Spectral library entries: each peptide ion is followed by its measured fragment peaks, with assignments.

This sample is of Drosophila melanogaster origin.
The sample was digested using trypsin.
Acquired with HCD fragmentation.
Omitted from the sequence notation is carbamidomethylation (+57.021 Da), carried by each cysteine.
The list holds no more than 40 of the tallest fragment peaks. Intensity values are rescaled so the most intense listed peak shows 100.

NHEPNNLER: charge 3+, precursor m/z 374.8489
```text
101.072: 8
115.087: 9
129.103: 21
130.087: 7
136.076: 24
145.008: 9
147.113: 12
158.093: 10 y1-NH3
163.019: 19
173.129: 14
175.120: 100 y1
187.085: 6
187.145: 60
201.124: 18
205.916: 16
210.595: 14
215.140: 15
222.968: 29
235.083: 7 b2-NH3
240.979: 15
244.167: 10
249.161: 19
252.110: 22 b2
257.932: 11
286.152: 21 y2-H2O
296.173: 8
304.163: 42 y2
331.210: 26
345.214: 10
358.210: 12
381.153: 30 b3
405.251: 6
417.247: 17 y3
420.263: 10
457.279: 7
473.310: 11
514.265: 9 y4-NH3
531.290: 10 y4
533.347: 30
586.393: 6
```
Chance of being right: 99%